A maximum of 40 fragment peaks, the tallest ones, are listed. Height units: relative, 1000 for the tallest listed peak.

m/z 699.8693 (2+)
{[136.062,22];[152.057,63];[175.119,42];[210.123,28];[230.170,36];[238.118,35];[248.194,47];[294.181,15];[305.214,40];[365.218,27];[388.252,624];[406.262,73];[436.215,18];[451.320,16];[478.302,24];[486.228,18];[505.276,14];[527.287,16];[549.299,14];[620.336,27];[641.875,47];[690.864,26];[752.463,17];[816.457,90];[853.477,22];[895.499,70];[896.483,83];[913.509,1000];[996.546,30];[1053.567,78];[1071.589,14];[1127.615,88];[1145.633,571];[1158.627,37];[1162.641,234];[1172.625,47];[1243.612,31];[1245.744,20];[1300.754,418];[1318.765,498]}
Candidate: [+304.2071]-T[+79.9663]PPVALSSSR
How sure: 0.99
Share of listed intensity explained: 33% | Cleavages seen: 6 of 9 | Organism: Mus musculus | Measured neutral mass: 1397.724 Da | Stretches of unproven order: P3-V4
Explained peaks: y1 at 175.119, y4 at 436.215, y5 at 549.299, y6 at 620.336, y8 at 816.457, y9 at 913.509, b1 at 486.228, y9-H2O at 895.499, y9-NH3 at 896.483, b5-H3PO4 at 752.463, prec-H2O++ at 690.864, internal PPV at 294.181, internal PPVA at 365.218, internal PPVAL at 478.302, cleaved tag at 305.214

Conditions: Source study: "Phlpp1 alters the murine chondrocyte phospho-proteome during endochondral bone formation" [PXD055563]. The sample was obtained from Mus musculus. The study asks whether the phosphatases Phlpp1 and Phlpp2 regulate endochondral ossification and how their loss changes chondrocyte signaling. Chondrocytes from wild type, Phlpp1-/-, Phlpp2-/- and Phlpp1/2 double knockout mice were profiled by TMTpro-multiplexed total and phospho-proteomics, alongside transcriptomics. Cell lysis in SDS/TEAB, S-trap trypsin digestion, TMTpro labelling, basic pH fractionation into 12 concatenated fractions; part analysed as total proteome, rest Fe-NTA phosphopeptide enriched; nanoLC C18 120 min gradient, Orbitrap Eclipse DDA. Sample details: material: chondrocytes; extract: phosphopeptide enriched (Fe-NTA); fraction: 06. Digestion of the proteins employed trypsin.